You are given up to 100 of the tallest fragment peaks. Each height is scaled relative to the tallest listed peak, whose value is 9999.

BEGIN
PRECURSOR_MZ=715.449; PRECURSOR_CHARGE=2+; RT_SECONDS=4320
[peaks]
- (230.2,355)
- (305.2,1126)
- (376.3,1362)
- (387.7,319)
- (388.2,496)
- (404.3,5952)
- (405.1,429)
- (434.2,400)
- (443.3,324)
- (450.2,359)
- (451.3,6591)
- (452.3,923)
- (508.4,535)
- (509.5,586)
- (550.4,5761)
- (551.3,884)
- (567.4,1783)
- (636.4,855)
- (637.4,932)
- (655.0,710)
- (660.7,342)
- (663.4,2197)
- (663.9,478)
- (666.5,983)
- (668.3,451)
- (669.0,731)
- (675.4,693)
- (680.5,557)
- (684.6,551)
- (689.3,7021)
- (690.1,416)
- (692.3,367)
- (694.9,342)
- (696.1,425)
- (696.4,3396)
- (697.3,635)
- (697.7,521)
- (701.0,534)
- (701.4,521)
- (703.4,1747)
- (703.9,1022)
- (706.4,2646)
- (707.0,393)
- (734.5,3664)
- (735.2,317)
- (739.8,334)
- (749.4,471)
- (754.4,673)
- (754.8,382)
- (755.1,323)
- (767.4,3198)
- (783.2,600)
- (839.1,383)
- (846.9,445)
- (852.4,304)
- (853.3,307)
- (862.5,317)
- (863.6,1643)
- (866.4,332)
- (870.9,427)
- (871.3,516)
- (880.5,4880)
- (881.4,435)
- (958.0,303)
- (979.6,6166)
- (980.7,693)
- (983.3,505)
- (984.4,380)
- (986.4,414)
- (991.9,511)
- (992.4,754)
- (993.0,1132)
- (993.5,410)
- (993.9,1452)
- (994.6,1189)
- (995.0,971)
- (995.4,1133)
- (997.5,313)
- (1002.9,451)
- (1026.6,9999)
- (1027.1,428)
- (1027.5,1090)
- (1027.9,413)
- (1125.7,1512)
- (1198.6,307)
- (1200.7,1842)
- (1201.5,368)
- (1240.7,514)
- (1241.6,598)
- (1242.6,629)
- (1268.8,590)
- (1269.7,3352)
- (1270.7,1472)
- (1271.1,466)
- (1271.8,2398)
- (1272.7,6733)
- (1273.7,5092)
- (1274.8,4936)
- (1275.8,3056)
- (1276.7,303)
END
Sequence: [TMTpro]-VYEAIVK[TMTpro] (confidence 99%)
Elemental formula: C55[13C]14H114N10[15N]4O17; Theoretical neutral mass: 1428.8837 Da; Share of listed intensity explained: 46%; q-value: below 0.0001; From protein: DNA-directed RNA polymerase subunit beta (rpoB, A0A291QE99); Residues: 1087-1093; Stretches of unproven order: none
Assignments: a1 at 376.3, b1 at 404.3, b1 isotope at 405.1, y1 at 451.3, y1 isotope at 452.3, y2 at 550.4, y2 isotope at 551.3, b2 at 567.4, y3 at 663.4, a3 at 668.3, b3 at 696.4, b3 isotope at 697.3, precursor-H2O++ at 706.4, y4 at 734.5, b4-H2O at 749.4, b4 at 767.4, b5-H2O at 862.5, y5 at 863.6, b5 at 880.5, b5 isotope at 881.4, b6 at 979.6, b6 isotope at 980.7, y6 at 1026.6

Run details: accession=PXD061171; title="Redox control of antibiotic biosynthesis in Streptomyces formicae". Taxonomy: Streptomyces formicae. Experimental condition: material: whole-cell biomass; medium: SFM agar; time: 5 days growth. Protein cleavage by trypsin. Fragment spectra were generated by CID and measured on Orbitrap Eclipse. Low-resolution MS/MS; allow 0.5 m/z on fragment masses.